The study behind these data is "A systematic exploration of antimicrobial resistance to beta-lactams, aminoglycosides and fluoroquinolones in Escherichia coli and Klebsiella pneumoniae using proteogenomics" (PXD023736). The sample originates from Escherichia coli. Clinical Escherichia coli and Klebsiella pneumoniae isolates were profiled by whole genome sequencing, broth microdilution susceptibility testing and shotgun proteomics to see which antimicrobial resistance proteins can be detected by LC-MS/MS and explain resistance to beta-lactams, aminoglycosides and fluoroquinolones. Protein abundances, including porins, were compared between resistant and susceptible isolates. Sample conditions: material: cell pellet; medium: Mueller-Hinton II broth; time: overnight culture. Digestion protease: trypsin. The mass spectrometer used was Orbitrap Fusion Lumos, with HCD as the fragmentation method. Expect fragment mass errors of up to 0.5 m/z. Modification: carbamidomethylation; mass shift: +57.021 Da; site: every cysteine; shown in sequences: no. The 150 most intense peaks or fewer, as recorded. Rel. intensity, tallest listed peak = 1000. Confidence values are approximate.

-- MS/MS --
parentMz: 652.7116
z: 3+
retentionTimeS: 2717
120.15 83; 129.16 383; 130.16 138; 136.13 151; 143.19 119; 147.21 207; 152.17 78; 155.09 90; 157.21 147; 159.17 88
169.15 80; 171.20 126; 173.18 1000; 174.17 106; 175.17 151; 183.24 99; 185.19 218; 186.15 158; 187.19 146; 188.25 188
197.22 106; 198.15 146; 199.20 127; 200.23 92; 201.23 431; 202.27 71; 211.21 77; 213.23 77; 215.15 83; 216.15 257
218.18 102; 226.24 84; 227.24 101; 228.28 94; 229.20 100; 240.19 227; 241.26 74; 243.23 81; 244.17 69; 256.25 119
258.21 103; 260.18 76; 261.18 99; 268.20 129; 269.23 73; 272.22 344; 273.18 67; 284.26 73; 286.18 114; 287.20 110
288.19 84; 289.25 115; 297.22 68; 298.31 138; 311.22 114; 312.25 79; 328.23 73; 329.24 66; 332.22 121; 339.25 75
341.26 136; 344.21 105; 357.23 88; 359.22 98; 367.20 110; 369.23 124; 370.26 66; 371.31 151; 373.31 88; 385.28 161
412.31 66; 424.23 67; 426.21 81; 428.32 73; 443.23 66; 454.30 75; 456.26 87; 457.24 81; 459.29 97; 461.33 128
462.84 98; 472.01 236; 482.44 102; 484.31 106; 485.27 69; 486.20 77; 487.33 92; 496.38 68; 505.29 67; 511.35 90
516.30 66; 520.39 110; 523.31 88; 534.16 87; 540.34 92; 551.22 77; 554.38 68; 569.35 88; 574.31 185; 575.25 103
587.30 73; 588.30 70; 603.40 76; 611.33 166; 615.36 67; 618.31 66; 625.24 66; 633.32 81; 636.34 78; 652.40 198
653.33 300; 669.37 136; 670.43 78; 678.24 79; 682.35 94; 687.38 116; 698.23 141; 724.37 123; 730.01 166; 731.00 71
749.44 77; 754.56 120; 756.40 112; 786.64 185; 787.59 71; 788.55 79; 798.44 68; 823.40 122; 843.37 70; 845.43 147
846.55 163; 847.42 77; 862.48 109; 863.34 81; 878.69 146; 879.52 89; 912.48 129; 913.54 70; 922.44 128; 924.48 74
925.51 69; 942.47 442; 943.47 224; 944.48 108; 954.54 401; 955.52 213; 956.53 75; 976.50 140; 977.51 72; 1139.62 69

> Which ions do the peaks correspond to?
y1+ +K at 147.21, y2+ +A at 218.18, y3+ +A at 289.25, y5+ +GL at 459.29, y10+ at 954.54, y15++ at 730.01, y16++ +L at 786.64, y18++ +AL at 878.69, b2+ +SI at 201.23, b3+ +A at 272.22, b4+ +L at 385.28, b6+ +LA at 569.35, b15++ at 749.44, y1-H2O+ at 129.16, y6-H2O+ at 554.38, a2+ at 173.18, a9+ at 846.55, y10+ isotope at 955.52

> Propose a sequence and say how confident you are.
{"SIALLAM[Oxidation]TGKPTSPLGLAAK": "99%"}

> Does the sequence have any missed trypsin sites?
No.

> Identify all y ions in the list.
y1, y2, y3, y5, y10, y15, y16 and y18.

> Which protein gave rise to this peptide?
Arabinose 5-phosphate isomerase GutQ (gutQ, Q8X4S5), residues 116 to 135.